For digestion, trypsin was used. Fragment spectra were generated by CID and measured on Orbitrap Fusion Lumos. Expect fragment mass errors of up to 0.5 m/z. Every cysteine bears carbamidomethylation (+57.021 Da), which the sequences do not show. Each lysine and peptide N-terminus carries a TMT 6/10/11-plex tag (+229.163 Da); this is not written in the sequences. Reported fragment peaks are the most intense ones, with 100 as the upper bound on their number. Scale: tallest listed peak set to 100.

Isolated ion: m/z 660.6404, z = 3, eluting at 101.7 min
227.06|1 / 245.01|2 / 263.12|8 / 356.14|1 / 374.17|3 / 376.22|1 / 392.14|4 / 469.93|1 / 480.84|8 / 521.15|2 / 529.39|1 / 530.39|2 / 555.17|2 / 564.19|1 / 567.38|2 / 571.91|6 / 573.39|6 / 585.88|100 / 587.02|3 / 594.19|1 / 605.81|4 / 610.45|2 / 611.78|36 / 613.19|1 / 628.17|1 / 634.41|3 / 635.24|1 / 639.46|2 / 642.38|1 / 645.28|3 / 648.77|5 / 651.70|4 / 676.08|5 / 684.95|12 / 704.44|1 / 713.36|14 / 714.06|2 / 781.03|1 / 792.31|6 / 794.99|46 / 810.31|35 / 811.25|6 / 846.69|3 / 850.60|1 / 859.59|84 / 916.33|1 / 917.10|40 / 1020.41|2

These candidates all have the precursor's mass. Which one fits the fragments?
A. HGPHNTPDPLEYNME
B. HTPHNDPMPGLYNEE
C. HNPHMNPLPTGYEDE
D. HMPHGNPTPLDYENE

C

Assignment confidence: 0.99
Peak assignments:
ion	m/z
b8(2+)	585.88
b13(2+)	859.59
b12(2+)	794.99
b14(2+)	917.10
b14(3+)	611.78
y7	810.31
y6 or b11(2+)	713.36
b10(2+)	684.95
b6(2+)	480.84
y2	263.12
y7 13C	811.25
y7-H2O	792.31
b10-H2O(2+)	676.08
y3	392.14
y3-H2O	374.17
b9(2+)	634.41
y2-H2O	245.01
y9	1020.41